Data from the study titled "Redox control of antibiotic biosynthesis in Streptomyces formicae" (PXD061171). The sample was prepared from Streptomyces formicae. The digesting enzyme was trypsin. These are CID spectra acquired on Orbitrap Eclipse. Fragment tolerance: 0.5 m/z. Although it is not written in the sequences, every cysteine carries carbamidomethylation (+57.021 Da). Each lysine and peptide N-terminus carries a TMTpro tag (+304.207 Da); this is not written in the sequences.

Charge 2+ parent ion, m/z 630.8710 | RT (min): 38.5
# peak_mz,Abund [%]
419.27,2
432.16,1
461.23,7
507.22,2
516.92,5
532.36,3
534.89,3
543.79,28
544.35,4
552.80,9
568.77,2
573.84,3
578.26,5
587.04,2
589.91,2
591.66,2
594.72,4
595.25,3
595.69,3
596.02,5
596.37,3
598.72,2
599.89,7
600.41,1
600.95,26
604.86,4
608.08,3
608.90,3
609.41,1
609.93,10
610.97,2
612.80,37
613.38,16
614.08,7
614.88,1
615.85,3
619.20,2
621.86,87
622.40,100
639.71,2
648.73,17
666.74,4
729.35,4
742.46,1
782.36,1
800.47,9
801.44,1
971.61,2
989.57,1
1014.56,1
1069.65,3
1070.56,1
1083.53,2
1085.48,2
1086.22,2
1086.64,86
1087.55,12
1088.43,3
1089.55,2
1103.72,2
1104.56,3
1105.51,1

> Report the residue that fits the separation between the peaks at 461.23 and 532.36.
The match is alanine (A): gap 71.13, residue mass 71.04.

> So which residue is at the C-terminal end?
Arginine, symbol R.

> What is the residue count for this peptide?
A total of 9 residues.

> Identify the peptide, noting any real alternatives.
RAPLSAADR 99%

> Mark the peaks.
b1 at 461.23, b2 at 532.36, b8++ at 543.79, prec-H2O++ at 621.86, y7 at 729.35, y8 at 800.47, y8 M+1 at 801.44, b8-NH3 at 1069.65, b8-NH3 M+1 at 1070.56, b8 at 1086.64, b8 M+1 at 1087.55

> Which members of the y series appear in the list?
y7 and y8.

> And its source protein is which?
Dolichol-phosphate mannosyltransferase in lipid-linked oligosaccharide synthesis cluster (KY5_0150c, A0A291Q0Y8), residues 257 to 265.

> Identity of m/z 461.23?
Ion b1 is the peak at m/z 461.23: the first residue (R), charge 1+.